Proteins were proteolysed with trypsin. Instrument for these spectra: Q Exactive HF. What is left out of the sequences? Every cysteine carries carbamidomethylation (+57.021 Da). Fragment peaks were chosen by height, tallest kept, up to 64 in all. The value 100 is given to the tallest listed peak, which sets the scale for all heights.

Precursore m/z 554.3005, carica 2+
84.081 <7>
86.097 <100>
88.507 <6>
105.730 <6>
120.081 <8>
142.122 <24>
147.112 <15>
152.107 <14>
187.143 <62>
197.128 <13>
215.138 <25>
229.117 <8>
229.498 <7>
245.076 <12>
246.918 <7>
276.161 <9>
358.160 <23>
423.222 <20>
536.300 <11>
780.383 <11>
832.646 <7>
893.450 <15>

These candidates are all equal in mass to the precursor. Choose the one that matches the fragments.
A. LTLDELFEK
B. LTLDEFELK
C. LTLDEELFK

A
Matches (b and y ions) = 7 for A, 5 for B and 5 for C.

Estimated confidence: 0.99
Peak identities: {"147.112": "y1", "276.161": "y2", "423.222": "y3", "536.300": "y4", "780.383": "y6", "893.450": "y7", "215.138": "b2", "197.128": "b2-H2O", "187.143": "a2", "229.117": "internal LD", "245.076": "internal DE", "358.160": "internal LDE", "84.081": "Imm-K-NH3", "86.097": "Imm-L/I", "120.081": "Imm-F"}